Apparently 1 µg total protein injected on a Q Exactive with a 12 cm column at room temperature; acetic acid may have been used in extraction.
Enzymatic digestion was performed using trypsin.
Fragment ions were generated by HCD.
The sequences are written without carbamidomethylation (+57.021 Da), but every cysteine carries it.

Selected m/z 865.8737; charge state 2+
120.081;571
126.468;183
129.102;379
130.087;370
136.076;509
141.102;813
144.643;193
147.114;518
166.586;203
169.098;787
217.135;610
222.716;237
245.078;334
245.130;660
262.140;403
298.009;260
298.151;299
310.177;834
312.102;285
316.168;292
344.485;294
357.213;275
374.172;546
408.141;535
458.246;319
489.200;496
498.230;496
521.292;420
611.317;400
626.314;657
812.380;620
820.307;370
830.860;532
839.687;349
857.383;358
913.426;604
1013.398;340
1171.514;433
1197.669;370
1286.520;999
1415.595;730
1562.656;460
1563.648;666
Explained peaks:
120.081,Imm-F
129.102,y1-H2O
130.087,y1-NH3
136.076,Imm-Y
141.102,a2
147.114,y1
169.098,b2
217.135,PF-CO internal
245.078,ED internal
245.130,PF internal
298.151,b3-H2O
310.177,y2
316.168,b3
374.172,PFE internal
489.200,PFED internal
626.314,y6
812.380,y8
913.426,y9
1171.514,y11
1415.595,y13
1562.656,y14
1563.648,y14 iso1
Best match: APFEDEETGESGTAYK
Est. probability: 0.99
Molecular formula: C74H107N17O31 | Calculated mass: 1729.7319 Da | Intensity explained: 61% | Cleavages seen: 8 of 15 | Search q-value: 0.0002 | Measured neutral mass: 1729.733 Da